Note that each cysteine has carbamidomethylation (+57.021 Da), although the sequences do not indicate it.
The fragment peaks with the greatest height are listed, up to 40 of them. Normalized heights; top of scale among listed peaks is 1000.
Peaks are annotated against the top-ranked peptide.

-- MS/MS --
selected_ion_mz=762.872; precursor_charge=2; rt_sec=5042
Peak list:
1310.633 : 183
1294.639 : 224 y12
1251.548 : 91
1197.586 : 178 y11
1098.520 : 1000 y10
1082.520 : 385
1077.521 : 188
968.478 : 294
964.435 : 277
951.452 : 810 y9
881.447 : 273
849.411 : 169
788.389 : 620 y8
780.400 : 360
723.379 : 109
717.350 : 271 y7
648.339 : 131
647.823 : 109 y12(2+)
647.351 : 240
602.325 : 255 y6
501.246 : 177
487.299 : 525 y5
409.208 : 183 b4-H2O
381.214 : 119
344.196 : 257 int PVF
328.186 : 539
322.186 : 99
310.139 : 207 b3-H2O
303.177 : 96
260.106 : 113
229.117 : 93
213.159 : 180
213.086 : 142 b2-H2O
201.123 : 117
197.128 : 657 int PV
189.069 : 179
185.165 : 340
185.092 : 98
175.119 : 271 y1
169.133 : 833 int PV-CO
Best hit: ETPVFYADDGAAIR
Est. probability: 99%
Could also be: none in contention
Backbone bonds with an ion: 9 of 13
Protein match: Twin-arginine translocation pathway signal sequence domain protein, putative (SPO1152, Q5LUA3)
Protein positions: 27-40
Taxon: Ruegeria pomeroyi
Neutral mass: 1523.729 Da
Peptide ends: one end was not made by the enzyme
Order taken from the database: E1-T2, G10-I13

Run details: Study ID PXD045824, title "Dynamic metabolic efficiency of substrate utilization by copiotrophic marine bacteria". Species listed for the study: Alteromonas macleodii and Ruegeria pomeroyi DSS-3. Digestion of the proteins employed trypsin. MS used: Orbitrap Fusion.